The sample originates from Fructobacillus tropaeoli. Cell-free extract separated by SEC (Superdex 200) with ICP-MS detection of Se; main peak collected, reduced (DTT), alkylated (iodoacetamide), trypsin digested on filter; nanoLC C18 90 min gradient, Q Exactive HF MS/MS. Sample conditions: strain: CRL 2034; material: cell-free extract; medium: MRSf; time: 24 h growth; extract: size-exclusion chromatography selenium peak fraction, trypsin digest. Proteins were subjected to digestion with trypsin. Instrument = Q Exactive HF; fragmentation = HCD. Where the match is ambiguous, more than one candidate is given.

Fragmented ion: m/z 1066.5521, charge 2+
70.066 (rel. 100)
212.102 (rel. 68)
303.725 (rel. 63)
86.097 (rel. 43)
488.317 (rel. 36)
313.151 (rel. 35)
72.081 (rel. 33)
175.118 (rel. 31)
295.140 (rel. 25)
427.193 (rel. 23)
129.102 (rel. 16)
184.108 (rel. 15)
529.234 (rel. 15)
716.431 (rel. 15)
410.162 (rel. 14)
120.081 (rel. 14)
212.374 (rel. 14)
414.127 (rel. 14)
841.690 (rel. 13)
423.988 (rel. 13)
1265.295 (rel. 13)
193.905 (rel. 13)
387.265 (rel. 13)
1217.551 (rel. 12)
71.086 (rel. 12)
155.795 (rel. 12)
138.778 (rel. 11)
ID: FDPNTNLEETALALDTLVR, tentative
Neutral mass: 2131.090 Da
Assignments: [(70.066, "imm P"), (72.081, "imm V"), (86.097, "imm L/I"), (120.081, "imm F"), (175.118, "y1"), (184.108, "internal PN-CO"), (212.102, "internal PN"), (295.140, "internal PNT-H2O"), (313.151, "internal PNT"), (387.265, "y3"), (427.193, "internal PNTN"), (488.317, "y4"), (716.431, "y6")]